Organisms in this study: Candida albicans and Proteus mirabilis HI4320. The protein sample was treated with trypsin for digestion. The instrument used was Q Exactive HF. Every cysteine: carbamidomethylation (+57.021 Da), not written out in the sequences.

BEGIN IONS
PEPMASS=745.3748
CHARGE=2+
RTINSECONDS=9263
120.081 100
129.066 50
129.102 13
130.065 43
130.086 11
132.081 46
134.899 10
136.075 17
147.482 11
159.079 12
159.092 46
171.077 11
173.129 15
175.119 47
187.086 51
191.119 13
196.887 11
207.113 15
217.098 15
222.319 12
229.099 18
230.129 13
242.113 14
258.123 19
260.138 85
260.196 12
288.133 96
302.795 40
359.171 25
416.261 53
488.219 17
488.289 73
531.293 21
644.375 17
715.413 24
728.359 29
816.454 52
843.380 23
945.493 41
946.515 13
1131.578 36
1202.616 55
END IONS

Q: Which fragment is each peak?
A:
175.119  y1
416.261  y3
531.293  y4
644.375  y5
715.413  y6
816.454  y7
945.493  y8
1131.578  y9
1202.616  y10
288.133  b2
359.171  b3
260.138  a2
230.129  int. WA-CO
258.123  int. WA
159.092  Imm-W

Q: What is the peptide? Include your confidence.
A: TWAWETALDQLR, 0.99

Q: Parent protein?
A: Bifunctional glutathionylspermidine synthetase/amidase [includes: glutathionylspermidine synthase and glutathionylspermidine amidase (gsp, B4EUC1, Proteus mirabilis), residues 442 to 453.